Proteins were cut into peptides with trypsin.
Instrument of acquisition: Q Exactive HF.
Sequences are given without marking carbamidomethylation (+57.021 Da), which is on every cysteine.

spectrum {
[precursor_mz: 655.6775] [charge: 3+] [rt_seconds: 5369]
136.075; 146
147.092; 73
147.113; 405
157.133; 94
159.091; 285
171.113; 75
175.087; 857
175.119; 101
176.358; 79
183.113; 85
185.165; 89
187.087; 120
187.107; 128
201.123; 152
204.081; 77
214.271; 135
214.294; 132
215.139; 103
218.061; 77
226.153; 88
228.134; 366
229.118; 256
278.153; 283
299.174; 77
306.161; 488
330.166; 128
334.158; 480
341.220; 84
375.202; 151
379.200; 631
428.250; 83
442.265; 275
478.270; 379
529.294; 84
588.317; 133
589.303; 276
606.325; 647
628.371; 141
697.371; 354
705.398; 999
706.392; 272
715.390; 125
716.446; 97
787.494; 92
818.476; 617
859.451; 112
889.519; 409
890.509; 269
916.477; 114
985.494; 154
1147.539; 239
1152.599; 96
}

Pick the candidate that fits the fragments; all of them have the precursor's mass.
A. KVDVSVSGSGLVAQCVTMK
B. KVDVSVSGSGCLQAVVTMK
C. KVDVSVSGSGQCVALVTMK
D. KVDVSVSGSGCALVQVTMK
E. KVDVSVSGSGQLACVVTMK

D fits best.

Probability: 99%
Fragment ions: 147.113 (y1) | 278.153 (y2) | 379.200 (y3) | 478.270 (y4) | 606.325 (y5) | 705.398 (y6) | 818.476 (y7) | 889.519 (y8) | 442.265 (b4) | 529.294 (b5) | 628.371 (b6) | 715.390 (b7) | 859.451 (b9) | 916.477 (b10) | 1147.539 (b12) | 588.317 (y5-18) | 589.303 (y5-17) | 183.113 (internal VT-18) | 187.107 (internal VS) | 201.123 (internal VT) | 218.061 (internal GC) | 228.134 (internal VQ) | 341.220 (internal LVQ) | 428.250 (internal VQVT)